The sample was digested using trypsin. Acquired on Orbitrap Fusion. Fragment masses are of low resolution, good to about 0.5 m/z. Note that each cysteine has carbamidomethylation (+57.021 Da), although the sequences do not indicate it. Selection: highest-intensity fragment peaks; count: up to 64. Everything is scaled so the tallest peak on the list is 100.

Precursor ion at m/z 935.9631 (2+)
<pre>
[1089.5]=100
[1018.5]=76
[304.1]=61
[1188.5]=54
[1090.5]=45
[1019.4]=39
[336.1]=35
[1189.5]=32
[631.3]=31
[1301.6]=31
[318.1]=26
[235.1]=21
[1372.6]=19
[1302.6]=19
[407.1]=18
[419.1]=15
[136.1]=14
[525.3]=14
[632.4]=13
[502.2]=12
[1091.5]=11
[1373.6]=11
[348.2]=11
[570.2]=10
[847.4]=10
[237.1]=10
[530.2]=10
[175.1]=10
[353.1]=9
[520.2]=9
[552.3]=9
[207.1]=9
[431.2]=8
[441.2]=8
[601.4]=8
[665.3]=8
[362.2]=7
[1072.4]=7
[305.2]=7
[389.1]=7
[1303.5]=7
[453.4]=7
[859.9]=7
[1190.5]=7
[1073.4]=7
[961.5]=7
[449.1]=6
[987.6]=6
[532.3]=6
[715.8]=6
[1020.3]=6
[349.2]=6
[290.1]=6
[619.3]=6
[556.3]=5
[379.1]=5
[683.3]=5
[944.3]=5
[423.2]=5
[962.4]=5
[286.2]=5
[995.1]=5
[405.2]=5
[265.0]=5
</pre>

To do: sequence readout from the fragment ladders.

The precursor appears at m/z 935.9631 with charge 2+; its neutral mass is 1869.912 Da.

y ladder as read from the C-terminus, with water plus a proton (19.018) as the base:
y1 175.1: +156.1 = R
y2 304.1: +129.0 = E
y3 419.1: +115.0 = D
y4 532.3: +113.2 = L/I
y5 631.3: +99.0 = V
y7 847.4: +216.1 = perhaps D + T, or E + S (order unknown)
y8 961.5: +114.1 = N
y9 1018.5: +57.0 = G
y10 1089.5: +71.0 = A
y11 1188.5: +99.0 = V
y12 1301.6: +113.1 = L/I
y13 1372.6: +71.0 = A
From the final y ion to the whole peptide (MH+): 498.3 = an unassigned stretch

Here is the b series, read from the N-terminus and starting from a proton (1.007):
b2 235.1: +234.1 = perhaps A + Y, or F + S, or H + P, or M(+15.99) + S (order unknown)
b3 336.1: +101.0 = T
b5 570.2: +234.1 = perhaps A + Y, or F + S, or H + P, or M(+15.99) + S (order unknown)
b6 683.3: +113.1 = L/I

Given the precursor mass, the b ion at 336.1 and the y ion at 1372.6 break bonds that are 163.2 apart: Y

Putting the steps together: <gap 234.1>TYALVAGN<gap 216.1>VLDER. This is not a full sequence. I and L are not distinguished.

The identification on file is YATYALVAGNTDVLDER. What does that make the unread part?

YA accounts for the 234.1 gap (calc. 234.100).
TD accounts for the 216.1 gap (calc. 216.075).
Total: 1869.911 Da calculated, 1869.912 Da from the precursor.

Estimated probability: 0.99
Fragment annotation: 175.1 [y1], 304.1 [y2], 419.1 [y3], 532.3 [y4], 631.3 [y5], 847.4 [y7], 961.5 [y8], 1018.5 [y9], 1089.5 [y10], 1188.5 [y11], 1301.6 [y12], 1372.6 [y13], 235.1 [b2], 336.1 [b3], 570.2 [b5], 683.3 [b6], 286.2 [y2-H2O], 944.3 [y8-NH3], 1072.4 [y10-NH3], 318.1 [b3-H2O], 552.3 [b5-H2O], 665.3 [b6-H2O], 207.1 [a2], 632.4 [y5 13C], 962.4 [y8 13C], 1019.4 [y9 13C], 1090.5 [y10 13C], 1189.5 [y11 13C], 1302.6 [y12 13C], 1373.6 [y13 13C]